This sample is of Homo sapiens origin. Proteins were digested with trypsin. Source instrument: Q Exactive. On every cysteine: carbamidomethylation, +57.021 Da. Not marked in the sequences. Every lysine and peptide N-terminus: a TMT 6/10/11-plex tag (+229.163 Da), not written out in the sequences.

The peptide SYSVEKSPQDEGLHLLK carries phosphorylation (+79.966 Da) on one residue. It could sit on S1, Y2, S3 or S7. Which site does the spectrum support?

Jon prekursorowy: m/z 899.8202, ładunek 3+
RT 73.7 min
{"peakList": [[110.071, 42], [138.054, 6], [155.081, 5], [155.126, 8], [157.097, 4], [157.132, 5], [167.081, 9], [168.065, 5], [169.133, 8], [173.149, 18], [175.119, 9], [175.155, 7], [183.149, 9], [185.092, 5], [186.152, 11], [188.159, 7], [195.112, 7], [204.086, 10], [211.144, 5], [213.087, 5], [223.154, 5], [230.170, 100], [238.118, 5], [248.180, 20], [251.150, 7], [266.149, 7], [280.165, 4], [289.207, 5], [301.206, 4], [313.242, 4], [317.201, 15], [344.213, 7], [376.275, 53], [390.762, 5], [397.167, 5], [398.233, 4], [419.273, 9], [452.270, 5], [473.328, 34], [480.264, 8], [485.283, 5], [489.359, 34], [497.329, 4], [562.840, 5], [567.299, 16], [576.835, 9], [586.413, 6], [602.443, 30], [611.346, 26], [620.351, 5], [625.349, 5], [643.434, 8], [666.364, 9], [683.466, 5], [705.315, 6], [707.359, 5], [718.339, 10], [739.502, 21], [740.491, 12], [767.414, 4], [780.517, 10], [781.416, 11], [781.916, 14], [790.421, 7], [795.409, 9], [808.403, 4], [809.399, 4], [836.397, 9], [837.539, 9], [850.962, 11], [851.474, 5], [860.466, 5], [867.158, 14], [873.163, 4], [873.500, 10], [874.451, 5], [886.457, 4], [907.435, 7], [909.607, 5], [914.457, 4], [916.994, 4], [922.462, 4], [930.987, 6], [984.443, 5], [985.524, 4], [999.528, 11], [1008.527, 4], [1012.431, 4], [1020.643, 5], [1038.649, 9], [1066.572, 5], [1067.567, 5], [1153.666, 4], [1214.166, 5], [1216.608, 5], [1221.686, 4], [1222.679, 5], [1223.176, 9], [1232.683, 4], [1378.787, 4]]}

There is a fit between b(3) at 567.299, b(6)²⁺ at 576.835 and b(4) at 666.364 and S7, and none between b(3) at 567.299, b(6)²⁺ at 576.835 and b(4) at 666.364 and S3. Putting the modification on S7 matches b(3) at 567.299, b(6)²⁺ at 576.835 and b(4) at 666.364; putting it on Y2 does not. Modification at S7 explains b(1) at 317.201, b(3) at 567.299 and b(4) at 666.364; modification at S1 does not. Localized to S7: SYSVEKS[+79.9663]PQDEGLHLLK.

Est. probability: 99%
Fragment assignments:
110.071: H immonium
230.170: whole tag
289.207: a(1)
317.201: b(1)
376.275: y(1)
452.270: a(2)
480.264: b(2)
489.359: y(2)
567.299: b(3)
576.835: b(6)²⁺
602.443: y(3)
611.346: b(7)-H3PO4²⁺
666.364: b(4)
739.502: y(4)
767.414: a(5)
781.416: b(10)-H3PO4²⁺
781.916: b(10)-H3PO4²⁺+i
795.409: b(5)
867.158: precursor-H3PO4³⁺
874.451: b(12)-H3PO4²⁺
909.607: y(6)
930.987: b(13)-H3PO4²⁺
1020.643: y(7)-H2O
1038.649: y(7)
1153.666: y(8)
1221.686: b(7)-H3PO4
1222.679: b(7)-H3PO4+i
1378.787: y(10)